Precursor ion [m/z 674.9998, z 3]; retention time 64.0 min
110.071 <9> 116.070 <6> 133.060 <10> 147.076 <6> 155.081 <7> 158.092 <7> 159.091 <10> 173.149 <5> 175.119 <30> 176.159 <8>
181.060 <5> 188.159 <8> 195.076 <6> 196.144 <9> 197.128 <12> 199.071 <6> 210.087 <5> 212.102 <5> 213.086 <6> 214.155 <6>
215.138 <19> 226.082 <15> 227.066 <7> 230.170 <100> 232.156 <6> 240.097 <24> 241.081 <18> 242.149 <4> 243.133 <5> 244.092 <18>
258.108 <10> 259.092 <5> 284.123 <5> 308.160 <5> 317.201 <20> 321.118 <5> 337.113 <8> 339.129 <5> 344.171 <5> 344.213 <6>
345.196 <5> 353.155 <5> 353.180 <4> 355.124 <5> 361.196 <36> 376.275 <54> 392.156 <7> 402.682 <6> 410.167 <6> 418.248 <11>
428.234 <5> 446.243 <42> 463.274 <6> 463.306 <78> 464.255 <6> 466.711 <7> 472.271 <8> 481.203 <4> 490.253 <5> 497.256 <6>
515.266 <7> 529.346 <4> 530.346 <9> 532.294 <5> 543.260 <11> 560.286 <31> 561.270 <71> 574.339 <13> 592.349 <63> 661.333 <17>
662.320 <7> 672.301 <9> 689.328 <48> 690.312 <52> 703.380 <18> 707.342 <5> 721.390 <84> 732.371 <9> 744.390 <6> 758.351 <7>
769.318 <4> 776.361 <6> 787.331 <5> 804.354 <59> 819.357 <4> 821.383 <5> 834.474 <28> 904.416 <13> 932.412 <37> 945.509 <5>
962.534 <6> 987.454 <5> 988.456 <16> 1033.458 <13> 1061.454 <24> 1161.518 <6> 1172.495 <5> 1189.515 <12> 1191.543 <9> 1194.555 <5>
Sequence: (tmt)-SEN(deam)ENQEQIEESK(tmt) (low); alternatively (tmt)-SENEN(deam)QEQIEESK(tmt) (very low)
These differ only in where the modification sits.
Neutral mass: 2021.978 Da
Identified fragments under the best match: y1 +K(tmt) = 376.275, y2 +S = 463.306, y2²⁺ = 232.156, y3 +E = 592.349, y4 +E = 721.390, y4²⁺ = 361.196, y5 +I = 834.474, y6 +Q = 962.534, b1 +(tmt)-S = 317.201, b2 +E = 446.243, b3 +N(deam) = 561.270, b4 +E = 690.312, b5 +N = 804.354, b6 +Q = 932.412, b7 +E = 1061.454, b8 +Q = 1189.515, y3-H2O = 574.339, y4-H2O = 703.380, y6-NH3 = 945.509, b2-H2O = 428.234, b3-H2O = 543.260, b4-H2O = 672.301, b5-NH3 = 787.331, b8-NH3 = 1172.495, a2 = 418.248, a4 = 662.320, a5 = 776.361, a6 = 904.416, a7 = 1033.458, a8 = 1161.518, QI-CO internal = 214.155, IE-CO internal = 215.138, EN-H2O internal = 226.082, QE-H2O internal = 240.097, EE-H2O internal = 241.081, QI internal = 242.149, IE internal = 243.133, EN internal = 244.092, QE internal = 258.108, EE internal = 259.092, tag ion = 230.170

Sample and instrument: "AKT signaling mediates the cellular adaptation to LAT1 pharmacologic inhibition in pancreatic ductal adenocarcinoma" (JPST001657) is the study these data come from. Species of origin: Homo sapiens. Recorded for this sample: strain: MIA PaCa-2; material: cells. The proteins were cleaved with trypsin. MS instrument: Q Exactive.